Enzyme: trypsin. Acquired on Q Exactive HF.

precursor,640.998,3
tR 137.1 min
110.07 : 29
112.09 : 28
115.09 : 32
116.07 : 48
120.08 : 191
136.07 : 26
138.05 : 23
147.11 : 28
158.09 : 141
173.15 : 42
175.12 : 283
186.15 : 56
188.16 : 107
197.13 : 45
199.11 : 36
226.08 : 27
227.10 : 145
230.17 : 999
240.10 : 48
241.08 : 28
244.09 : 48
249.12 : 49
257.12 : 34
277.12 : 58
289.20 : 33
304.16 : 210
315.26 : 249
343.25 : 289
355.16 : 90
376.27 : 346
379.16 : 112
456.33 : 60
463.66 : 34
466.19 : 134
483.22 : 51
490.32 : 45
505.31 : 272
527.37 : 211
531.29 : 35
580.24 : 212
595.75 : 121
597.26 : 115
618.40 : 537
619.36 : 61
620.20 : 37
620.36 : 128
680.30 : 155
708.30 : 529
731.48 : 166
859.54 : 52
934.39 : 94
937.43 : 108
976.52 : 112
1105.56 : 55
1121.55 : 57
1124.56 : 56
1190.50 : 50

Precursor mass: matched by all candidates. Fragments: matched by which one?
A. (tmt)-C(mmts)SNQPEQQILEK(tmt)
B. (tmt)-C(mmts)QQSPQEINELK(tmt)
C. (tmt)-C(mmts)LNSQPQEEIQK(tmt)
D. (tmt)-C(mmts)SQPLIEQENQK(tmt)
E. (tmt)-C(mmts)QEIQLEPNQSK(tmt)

A, sequence (tmt)-C(mmts)SNQPEQQILEK(tmt). Match counts for b and y ions: 11 for A, 3 for B, 2 for C, 3 for D and 2 for E.

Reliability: 0.99
Peak labels: whole tag at 230.17, int. QPE at 355.16, y1 at 376.27, b1 at 379.16, b2 at 466.19, int. QPEQ at 483.22, y2 at 505.31, b3 at 580.24, y3 at 618.40, a4 at 680.30, b4 at 708.30, y4 at 731.48, y5 at 859.54, b6 at 934.39, b8 at 1190.50